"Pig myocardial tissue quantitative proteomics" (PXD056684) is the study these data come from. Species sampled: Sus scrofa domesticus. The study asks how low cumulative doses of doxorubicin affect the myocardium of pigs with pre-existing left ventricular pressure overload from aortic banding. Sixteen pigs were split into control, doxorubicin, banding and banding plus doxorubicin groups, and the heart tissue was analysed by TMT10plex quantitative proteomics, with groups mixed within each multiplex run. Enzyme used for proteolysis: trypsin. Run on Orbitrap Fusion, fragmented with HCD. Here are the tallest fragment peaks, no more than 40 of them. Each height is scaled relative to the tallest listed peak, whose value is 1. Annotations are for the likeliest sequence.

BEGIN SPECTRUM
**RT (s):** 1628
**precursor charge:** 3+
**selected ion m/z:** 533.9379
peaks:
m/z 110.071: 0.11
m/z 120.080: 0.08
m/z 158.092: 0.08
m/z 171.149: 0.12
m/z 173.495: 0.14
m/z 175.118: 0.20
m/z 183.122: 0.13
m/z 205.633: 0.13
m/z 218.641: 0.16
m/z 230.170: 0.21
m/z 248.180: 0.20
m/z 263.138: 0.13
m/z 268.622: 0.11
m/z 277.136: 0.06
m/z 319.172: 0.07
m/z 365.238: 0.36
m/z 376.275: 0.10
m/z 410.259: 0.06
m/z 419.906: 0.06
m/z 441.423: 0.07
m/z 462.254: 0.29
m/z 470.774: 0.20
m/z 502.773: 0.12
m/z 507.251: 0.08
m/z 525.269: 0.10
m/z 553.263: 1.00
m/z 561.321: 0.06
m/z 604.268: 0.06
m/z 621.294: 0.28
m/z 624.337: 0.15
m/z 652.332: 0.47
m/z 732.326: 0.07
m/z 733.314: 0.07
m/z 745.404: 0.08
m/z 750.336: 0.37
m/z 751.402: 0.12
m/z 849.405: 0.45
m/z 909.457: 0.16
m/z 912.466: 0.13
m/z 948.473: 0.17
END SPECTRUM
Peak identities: 175.12: y1 +R, 319.17: y3 +GS, 507.25: y5 +ST, 621.29: y6 +N, 750.34: y7 +E, 849.41: y8 +V, 948.47: y9 +V, 553.26: b2 +[TMT6plex]-YC[Carbamidomethyl], 652.33: b3 +V, 751.40: b4 +V, 158.09: y1-NH3, 604.27: y6-NH3, 732.33: y7-H2O, 733.31: y7-NH3, 365.24: a1, 525.27: a2, 624.34: a3, 230.17: cleaved tag
Best match: [TMT6plex]-YC[Carbamidomethyl]VVVENSTGSR
Probability: 99%
Calculated mass: 1598.7925 Da
Precursor mass error: -0.4 ppm
Bonds covered: 8 of 11
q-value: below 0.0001
Neutral mass: 1598.792 Da
Stretches of unproven order: Y1-C2, S8-T9, G10-S11